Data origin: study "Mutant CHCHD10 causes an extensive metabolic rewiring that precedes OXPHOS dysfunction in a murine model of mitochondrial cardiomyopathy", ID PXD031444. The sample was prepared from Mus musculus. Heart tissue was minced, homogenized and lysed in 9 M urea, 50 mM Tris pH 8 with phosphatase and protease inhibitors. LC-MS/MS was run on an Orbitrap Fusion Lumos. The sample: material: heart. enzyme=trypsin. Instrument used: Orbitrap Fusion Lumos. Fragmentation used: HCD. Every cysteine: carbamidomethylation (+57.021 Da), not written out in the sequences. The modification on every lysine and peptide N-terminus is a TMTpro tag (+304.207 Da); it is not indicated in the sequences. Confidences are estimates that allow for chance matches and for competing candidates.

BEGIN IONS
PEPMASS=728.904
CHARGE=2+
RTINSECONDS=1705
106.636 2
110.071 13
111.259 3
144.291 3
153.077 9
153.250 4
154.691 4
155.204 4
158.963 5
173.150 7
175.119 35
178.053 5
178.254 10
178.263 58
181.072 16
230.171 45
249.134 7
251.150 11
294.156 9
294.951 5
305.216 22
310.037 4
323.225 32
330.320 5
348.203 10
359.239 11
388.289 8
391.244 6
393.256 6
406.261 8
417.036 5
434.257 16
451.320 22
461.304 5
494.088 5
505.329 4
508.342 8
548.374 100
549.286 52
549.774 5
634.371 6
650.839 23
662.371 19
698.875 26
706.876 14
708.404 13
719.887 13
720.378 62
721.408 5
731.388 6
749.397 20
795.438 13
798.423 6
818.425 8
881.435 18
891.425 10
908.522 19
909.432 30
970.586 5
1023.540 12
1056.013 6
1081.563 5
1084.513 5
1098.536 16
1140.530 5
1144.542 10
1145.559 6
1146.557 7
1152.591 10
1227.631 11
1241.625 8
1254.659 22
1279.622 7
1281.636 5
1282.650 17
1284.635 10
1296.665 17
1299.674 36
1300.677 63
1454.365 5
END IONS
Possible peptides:
1) EDLSCPK - very high, 99%
Matched intensity: 33%
Measured neutral mass: 1455.793 Da
Order not shown by the fragments: none
Peak annotations: {"whole tag": 305.216, "a1": 406.261, "b1": 434.257, "y1": 451.320, "y2": 548.374, "b2": 549.286, "a3": 634.371, "b3": 662.371, "y3": 708.404, "a4": 721.408, "b4-18": 731.388, "b4": 749.397, "y4": 795.438, "a5": 881.435, "b5-18": 891.425, "y5": 908.522, "b5": 909.432, "y6": 1023.540}